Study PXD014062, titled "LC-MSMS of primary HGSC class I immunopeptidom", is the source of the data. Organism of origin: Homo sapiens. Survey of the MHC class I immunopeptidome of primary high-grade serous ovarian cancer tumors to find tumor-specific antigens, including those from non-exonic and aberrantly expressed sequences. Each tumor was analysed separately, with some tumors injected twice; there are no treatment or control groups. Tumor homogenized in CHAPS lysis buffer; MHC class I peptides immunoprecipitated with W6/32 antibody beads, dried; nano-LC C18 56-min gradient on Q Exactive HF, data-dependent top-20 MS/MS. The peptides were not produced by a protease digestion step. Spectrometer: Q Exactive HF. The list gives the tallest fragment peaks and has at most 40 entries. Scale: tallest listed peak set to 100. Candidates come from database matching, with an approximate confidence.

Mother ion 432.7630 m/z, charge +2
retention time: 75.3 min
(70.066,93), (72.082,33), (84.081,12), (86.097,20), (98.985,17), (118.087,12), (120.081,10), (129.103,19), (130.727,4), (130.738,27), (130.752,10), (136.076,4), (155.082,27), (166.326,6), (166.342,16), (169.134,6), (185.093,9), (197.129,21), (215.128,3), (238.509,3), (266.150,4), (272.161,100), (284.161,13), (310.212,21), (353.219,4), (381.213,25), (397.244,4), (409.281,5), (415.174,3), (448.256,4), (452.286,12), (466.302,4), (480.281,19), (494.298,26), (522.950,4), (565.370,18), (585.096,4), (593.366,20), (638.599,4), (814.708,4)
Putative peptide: VPSPVLPGV (99%)
Molecular formula: C41H69N9O11; Calculated monoisotopic mass: 863.5117 Da; Precursor mass error: -0.2 ppm; Bond coverage: 6 of 8; Protein match: Hairy/enhancer-of-split related with YRPW motif-like protein (HEYL, Q9NQ87); Species: Homo sapiens; Stretches of unproven order: V1-P2, P7-G8
Explained peaks:
- 272.161: y3
- 70.066: immonium P
- 72.082: immonium V
- 155.082: int PG
- 494.298: int PSPVL
- 381.213: b4
- 197.129: b2
- 310.212: int PVL
- 86.097: immonium L/I
- 593.366: b6
- 480.281: b5
- 565.370: a6
- 284.161: b3
- 452.286: a5
- 118.087: y1
- 185.093: int PS
- 169.134: a2
- 353.219: a4
- 266.150: b3-18
- 397.244: int SPVL